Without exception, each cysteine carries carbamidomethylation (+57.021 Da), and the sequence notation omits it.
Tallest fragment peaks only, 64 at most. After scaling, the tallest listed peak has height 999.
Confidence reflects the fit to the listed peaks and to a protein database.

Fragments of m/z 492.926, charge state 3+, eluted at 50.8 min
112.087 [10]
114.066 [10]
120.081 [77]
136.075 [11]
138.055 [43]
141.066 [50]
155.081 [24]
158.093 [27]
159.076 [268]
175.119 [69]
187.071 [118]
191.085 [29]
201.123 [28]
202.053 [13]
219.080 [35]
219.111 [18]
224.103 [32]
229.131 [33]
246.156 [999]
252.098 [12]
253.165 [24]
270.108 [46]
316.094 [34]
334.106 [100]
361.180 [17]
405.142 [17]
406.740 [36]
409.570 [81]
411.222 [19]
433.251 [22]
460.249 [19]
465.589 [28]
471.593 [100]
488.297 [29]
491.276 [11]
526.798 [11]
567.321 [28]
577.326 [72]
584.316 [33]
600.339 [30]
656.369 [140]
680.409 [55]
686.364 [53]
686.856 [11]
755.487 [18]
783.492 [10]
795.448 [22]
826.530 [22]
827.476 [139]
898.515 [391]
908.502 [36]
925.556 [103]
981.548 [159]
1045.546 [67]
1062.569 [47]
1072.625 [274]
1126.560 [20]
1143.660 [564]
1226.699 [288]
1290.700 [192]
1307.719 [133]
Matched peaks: y1+ +R at 175.12, y2+ +A at 246.16, y3+ +D at 361.18, y4+ +V at 460.25, y6+ +PV at 656.37, y7++ +R at 406.74, y8+ +L at 925.56, y9+ +F at 1072.63, y10+ +A at 1143.66, y11+ +M[Oxidation] at 1290.70, b2+ +DA at 187.07, b3+ +M[Oxidation] at 334.11, b4+ +A at 405.14, y1-NH3+ at 158.09, y2-NH3+ at 229.13, y7-NH3+ at 795.45, y11-CH4SO+ at 1226.70, b3-CH4SO+ at 270.11, b3-H2O+ at 316.09, a2+ at 159.08, parent-CH4SO+++ at 471.59, int(AM[Oxidation]-CO) at 191.09, int(AM[Oxidation]) at 219.08, int(AF) at 219.11, int(PVVD) at 411.22, int(AFLR) at 488.30, imm. R-NH3 at 112.09, imm. F at 120.08
Top hit: DAM[Oxidation]AFLRPVVDAR, confident
Mods: oxidation on M3
Elemental formula: C64H105N19O19S
Theoretical neutral mass: 1475.7555 Da
Matched intensity: 68%
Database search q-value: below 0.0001
From protein: Cytochrome P450 monooxygenase (SMACR_07675, A0A8S8ZVN8)
Residues: 256-268
Neutral mass: 1475.756 Da
Residues whose order the peaks leave open: D1-A2, P8-V9

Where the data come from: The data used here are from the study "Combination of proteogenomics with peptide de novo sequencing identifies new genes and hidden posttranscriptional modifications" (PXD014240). The specimen is from Sordaria macrospora. Sample conditions: strain: R19027 (wild type); genotype: wild type; genome: PRJNA391581; material: mycelium; time: 7 days; medium: BMM liquid medium; method: trypsin digestion, pH 8. Cleavage enzyme: trypsin.